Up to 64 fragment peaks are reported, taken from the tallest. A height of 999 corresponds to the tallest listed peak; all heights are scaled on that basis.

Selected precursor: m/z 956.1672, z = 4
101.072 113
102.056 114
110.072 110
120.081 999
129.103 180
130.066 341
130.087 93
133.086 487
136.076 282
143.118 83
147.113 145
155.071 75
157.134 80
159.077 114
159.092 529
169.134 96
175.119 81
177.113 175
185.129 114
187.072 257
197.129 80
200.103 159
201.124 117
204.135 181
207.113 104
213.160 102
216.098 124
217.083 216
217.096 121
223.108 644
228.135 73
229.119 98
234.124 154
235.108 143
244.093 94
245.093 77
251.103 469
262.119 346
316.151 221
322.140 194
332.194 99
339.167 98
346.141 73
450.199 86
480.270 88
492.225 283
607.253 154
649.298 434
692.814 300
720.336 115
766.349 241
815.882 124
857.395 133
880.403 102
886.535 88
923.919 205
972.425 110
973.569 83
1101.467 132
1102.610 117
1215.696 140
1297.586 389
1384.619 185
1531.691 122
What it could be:
- SYAQSQGWWTGEGEFNFSEVFSPVEDHLDC(cam)GAGK, almost certain
Theoretical neutral mass: 3820.6376 Da | Error: +0.5 ppm | Bond coverage: 18 of 33 | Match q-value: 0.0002 | Protein match: Secernin-1 (SCRN1, Q12765) | Location: 206-239 | Organism: Homo sapiens
Peak labels:
mz,ion
101.072,Imm-Q
102.056,Imm-E
110.072,Imm-H
120.081,Imm-F
129.103,y1-H2O
130.087,y1-NH3
136.076,Imm-Y
147.113,y1
159.077,internal TG
159.092,Imm-W
169.134,internal PV-CO
187.072,internal GE
197.129,internal PV
200.103,internal AQ
201.124,internal EV-CO
204.135,y2
207.113,internal YA-CO
216.098,internal QS
217.083,internal SE
223.108,a2
229.119,internal EV
234.124,internal FN-CO
235.108,internal YA
244.093,internal GEG
251.103,b2
262.119,internal FN
316.151,internal SEV
322.140,b3
332.194,y4
450.199,b4
492.225,y5
607.253,y6
649.298,y12++
692.814,y13++
720.336,y7
766.349,y14++
815.882,y15++
857.395,y8
880.403,y16++
923.919,y17++
972.425,y9
1101.467,y10
1297.586,y12
1384.619,y13
1531.691,y14

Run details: The sample under study is from Homo sapiens. The sample: strain: U2OS; material: cells; treatment: MG132 (proteasome inhibitor); dose: 10 µM; time: 4 h; medium: DMEM with 10% fetal bovine serum; extract: diGly (K-ε-GG) antibody enrichment; fraction: pool P1. Digestion enzyme: trypsin. Data were collected with HCD fragmentation on Q Exactive.